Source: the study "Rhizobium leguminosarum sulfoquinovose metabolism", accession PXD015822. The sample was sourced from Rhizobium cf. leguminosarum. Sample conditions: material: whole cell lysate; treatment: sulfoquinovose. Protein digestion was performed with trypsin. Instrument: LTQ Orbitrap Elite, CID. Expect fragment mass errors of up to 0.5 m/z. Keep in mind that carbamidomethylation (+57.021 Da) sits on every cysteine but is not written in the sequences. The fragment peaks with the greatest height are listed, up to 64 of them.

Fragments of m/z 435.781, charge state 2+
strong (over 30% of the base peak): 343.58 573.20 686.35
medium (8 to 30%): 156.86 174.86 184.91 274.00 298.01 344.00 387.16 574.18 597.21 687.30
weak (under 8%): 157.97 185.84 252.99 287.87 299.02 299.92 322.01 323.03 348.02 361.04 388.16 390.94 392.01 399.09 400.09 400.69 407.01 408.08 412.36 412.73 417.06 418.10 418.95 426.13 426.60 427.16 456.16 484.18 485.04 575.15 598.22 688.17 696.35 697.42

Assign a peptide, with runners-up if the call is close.
AILWLVR
P(correct): 90%
Other candidates: n/a

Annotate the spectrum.
ion	m/z
a(2)+ or y(1)-H2O+	156.86
y(1)+	174.86
b(2)+	184.91
y(2)+	274.00
b(3)+	298.01
y(5)++	343.58
y(3)+	387.16
y(3)+ isotope	388.16
precursor-H2O++	426.60
a(4)+	456.16
b(4)+	484.18
b(4)+ isotope	485.04
y(4)+	573.20
y(4)+ isotope	574.18
b(5)+	597.21
b(5)+ isotope	598.22
y(5)+	686.35
y(5)+ isotope	687.30
b(6)+	696.35
b(6)+ isotope	697.42

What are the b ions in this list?
b2, b3, b4, b5 and b6.

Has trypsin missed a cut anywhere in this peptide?
No missed sites.

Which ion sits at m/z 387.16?
Ion: y(3)+. m/z: 387.16. Corresponds to the last 3 residues (LVR), charge 1+.

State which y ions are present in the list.
y1, y2, y3, y4 and y5.